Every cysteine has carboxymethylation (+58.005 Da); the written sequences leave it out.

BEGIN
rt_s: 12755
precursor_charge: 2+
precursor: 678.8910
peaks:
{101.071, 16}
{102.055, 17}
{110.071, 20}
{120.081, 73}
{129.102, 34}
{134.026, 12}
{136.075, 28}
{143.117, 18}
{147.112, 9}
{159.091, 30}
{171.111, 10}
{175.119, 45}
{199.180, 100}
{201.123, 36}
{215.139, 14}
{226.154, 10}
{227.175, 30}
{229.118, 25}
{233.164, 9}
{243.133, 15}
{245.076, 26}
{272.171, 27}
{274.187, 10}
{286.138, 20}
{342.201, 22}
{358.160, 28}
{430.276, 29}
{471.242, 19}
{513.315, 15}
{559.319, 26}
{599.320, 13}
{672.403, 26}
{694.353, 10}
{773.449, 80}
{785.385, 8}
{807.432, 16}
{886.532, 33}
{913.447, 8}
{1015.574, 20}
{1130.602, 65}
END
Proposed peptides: {"LLDELTLEGVVR": "confident, 99%"}
Modifications: none
Chemical formula: C60H105N15O20
Error: +1.0 ppm
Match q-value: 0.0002
Protein match: NAD-dependent protein deacetylase (SIRT2, U3F1Y5)
Residues: 58-69
Taxon: Callithrix jacchus
Neutral mass: 1355.767 Da
Order not fixed by the main ion series: G9-V10
Peak assignments: [(102.055, "immonium E"), (175.119, "y1"), (199.180, "a2"), (201.123, "int LD-CO"), (215.139, "int LT"), (227.175, "b2"), (229.118, "int LD"), (243.133, "int EL"), (245.076, "int DE"), (274.187, "y2"), (286.138, "int EGV"), (342.201, "b3"), (358.160, "int LDE"), (430.276, "y4"), (471.242, "b4"), (559.319, "y5"), (672.403, "y6"), (773.449, "y7"), (886.532, "y8"), (1015.574, "y9"), (1130.602, "y10")]

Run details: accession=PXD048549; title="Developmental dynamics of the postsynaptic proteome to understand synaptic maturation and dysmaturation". The study's record names Callithrix jacchus and Mus musculus. Sample details: health: normal; time: adult; extract: postsynaptic density fraction. Digested with trypsin. Spectra were acquired by HCD fragmentation; the instrument was Q Exactive HF-X.